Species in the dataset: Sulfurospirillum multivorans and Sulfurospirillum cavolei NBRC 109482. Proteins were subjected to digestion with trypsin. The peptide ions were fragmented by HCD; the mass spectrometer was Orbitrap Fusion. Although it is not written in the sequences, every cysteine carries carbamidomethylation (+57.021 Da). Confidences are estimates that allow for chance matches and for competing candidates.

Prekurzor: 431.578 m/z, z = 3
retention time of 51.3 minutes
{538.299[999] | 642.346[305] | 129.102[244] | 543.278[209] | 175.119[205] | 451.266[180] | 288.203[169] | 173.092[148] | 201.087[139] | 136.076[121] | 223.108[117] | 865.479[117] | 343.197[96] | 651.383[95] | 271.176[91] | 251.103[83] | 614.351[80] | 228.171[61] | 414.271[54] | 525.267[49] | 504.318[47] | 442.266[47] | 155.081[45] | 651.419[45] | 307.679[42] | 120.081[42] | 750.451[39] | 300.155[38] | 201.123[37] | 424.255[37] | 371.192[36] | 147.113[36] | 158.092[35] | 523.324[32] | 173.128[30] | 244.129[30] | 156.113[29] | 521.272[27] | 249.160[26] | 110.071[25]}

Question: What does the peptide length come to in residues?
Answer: Its length is 11 residues.

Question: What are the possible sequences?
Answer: AEVKDVISYLR
Match probability: 99%

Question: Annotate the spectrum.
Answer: y4 (538.299); b6 (642.346); b5 (543.278); y1 (175.119); y3 (451.266); y2 (288.203); a2 (173.092); b2 (201.087); Y immonium (136.076); internal SY-CO (223.108); y7 (865.479); internal VKD (343.197); y5 (651.383); y2-NH3 (271.176); internal SY (251.103); a6 (614.351); internal VK (228.171); b5-H2O (525.267); internal VKDV (442.266); y6 (750.451); b3 (300.155); internal IS (201.123); y1-NH3 (158.092); internal IS-CO (173.128); internal KD (244.129); y4-NH3 (521.272)